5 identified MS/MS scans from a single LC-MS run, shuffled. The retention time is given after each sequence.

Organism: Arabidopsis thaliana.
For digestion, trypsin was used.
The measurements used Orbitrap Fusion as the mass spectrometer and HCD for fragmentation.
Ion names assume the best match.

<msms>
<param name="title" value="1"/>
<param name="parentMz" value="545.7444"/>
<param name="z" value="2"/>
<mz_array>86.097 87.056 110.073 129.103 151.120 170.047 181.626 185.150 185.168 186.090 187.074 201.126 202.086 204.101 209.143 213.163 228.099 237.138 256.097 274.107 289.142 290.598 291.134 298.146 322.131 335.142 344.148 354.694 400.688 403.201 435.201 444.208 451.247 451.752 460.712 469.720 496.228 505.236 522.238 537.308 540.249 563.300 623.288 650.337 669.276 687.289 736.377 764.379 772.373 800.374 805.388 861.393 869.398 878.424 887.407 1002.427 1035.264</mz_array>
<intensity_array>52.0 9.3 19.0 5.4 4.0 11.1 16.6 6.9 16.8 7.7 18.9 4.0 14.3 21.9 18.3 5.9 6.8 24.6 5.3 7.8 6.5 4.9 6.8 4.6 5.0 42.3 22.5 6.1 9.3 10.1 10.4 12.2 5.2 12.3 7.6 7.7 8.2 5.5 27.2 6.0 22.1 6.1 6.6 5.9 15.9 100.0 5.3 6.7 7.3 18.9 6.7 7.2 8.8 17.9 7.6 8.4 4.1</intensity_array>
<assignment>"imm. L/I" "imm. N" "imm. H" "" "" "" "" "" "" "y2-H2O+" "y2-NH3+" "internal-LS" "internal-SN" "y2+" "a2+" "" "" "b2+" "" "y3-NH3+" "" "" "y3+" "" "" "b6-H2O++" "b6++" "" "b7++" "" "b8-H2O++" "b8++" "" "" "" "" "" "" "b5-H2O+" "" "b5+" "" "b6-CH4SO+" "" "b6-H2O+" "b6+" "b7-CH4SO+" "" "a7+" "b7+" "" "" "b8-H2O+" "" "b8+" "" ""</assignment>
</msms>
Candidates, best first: {"HVSDTM(+15.99)LSNA": 0.99}
RT (min): 21.0

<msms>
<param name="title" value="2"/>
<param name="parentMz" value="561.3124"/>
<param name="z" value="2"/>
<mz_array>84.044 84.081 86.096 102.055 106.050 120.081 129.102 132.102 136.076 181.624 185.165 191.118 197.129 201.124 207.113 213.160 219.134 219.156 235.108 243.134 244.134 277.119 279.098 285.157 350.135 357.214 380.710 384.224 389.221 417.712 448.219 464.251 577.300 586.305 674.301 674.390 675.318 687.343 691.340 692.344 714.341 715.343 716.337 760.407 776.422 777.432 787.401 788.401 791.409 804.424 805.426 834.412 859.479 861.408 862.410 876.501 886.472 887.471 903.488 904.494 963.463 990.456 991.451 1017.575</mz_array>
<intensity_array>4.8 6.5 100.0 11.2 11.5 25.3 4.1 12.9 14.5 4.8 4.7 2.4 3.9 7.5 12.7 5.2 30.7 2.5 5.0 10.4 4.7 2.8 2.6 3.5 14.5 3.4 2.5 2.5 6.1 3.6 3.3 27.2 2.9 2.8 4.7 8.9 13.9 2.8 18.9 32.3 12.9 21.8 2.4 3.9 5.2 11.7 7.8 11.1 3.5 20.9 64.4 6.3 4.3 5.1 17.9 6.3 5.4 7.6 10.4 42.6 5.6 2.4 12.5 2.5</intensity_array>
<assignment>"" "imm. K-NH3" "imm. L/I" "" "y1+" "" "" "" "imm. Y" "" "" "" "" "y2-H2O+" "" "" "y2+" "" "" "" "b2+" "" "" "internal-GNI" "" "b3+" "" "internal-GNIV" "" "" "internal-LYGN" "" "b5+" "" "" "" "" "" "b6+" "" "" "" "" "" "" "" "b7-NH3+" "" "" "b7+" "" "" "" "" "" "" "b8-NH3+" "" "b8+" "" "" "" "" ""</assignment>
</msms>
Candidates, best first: {"KDLYGNIVLS": 0.99}
RT (min): 71.6

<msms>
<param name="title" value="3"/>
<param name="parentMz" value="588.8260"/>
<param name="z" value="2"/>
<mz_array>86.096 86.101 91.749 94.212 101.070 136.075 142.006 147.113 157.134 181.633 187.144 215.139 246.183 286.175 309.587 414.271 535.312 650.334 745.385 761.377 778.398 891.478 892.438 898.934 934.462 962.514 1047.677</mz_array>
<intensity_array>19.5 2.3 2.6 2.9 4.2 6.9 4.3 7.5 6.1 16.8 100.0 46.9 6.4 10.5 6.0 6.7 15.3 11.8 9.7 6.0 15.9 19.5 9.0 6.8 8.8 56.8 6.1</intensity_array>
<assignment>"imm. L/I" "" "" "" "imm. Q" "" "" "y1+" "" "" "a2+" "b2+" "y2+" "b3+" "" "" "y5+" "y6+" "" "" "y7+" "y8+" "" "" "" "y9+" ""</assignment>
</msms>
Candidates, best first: {"TIALQDSTTVK": 0.99}
RT (min): 41.1

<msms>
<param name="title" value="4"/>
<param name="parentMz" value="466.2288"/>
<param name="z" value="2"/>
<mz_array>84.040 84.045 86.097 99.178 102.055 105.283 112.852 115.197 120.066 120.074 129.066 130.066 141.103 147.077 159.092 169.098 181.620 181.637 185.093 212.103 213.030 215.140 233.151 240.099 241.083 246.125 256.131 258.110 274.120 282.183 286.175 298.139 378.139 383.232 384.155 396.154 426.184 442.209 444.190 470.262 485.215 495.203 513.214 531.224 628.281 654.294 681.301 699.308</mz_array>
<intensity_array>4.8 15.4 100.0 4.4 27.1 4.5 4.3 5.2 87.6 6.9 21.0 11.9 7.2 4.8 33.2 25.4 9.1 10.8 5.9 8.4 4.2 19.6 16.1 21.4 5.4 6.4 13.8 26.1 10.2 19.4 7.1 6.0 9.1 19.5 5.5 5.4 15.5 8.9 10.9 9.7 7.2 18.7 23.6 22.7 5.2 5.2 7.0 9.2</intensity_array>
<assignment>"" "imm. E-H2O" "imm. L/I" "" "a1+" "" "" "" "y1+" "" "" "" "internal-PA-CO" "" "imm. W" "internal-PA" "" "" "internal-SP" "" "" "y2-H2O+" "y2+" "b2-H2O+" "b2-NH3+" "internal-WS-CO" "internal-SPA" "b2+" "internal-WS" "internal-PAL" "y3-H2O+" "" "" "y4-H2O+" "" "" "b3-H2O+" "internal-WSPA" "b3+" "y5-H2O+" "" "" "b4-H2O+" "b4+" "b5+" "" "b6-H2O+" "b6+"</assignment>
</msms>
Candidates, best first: {"EQWSPALT": 0.99}
RT (min): 67.6

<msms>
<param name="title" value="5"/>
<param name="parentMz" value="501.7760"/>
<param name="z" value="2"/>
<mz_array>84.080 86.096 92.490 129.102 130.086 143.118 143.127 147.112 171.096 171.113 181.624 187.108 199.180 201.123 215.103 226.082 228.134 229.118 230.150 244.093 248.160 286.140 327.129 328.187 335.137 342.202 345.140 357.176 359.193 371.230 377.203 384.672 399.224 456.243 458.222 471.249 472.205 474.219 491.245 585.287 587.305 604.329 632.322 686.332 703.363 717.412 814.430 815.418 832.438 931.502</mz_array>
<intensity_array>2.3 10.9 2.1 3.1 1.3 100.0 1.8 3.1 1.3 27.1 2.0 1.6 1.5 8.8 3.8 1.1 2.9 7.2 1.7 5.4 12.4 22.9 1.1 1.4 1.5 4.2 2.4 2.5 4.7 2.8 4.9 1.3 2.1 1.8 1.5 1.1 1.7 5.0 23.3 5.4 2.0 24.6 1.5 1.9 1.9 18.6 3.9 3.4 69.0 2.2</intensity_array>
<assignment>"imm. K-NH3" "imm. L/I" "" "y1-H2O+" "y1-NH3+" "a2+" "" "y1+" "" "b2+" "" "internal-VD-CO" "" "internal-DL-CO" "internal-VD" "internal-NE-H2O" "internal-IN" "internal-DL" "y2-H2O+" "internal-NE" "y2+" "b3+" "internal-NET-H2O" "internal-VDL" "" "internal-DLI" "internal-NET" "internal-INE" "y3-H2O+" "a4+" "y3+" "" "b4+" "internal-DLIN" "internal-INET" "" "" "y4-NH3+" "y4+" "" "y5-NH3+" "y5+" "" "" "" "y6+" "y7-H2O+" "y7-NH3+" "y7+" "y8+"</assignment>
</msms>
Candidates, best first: {"AVDLINETK": 0.99}
RT (min): 40.7